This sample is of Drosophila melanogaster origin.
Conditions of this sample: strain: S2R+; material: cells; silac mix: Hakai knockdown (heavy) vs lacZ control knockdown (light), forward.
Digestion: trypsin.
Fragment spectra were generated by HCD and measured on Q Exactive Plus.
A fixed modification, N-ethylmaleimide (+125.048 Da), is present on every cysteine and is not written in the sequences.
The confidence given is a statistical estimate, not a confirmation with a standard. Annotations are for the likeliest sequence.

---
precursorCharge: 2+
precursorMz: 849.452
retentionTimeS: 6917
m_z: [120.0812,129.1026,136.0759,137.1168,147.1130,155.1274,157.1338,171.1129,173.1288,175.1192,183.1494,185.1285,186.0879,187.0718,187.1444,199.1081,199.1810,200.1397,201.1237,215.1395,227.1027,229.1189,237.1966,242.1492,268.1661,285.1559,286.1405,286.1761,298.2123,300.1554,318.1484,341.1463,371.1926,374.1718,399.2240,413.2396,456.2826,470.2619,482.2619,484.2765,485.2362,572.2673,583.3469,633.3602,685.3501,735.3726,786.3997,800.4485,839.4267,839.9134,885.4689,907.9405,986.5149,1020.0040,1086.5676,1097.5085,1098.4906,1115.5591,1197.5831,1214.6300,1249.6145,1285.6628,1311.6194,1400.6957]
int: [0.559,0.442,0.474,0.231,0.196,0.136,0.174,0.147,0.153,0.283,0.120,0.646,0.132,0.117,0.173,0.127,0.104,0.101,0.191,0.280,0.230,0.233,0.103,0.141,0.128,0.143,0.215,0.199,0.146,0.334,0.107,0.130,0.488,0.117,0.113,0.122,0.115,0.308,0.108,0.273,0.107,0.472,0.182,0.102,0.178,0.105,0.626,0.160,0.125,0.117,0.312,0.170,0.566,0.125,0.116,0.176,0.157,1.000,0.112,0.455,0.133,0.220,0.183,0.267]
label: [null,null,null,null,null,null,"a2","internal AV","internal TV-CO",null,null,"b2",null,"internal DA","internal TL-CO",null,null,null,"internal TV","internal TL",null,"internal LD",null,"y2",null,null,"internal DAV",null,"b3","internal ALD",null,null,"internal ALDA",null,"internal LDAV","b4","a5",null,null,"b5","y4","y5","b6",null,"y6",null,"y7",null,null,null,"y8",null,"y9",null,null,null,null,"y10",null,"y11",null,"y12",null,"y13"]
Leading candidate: IALDAVETVTLSENGR(+10.01), 0.99
Mods: a heavy SILAC label on R16; Formula: C65[13C]6H122N16[15N]4O27; Calculated monoisotopic mass: 1696.8871 Da; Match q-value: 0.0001; Source protein: T-complex protein 1 subunit gamma (CCT3, P48605); Species: Drosophila melanogaster; Observed mass: 1696.889 Da; Order not fixed by the main ion series: I1-A2, E13-N14, G15-R16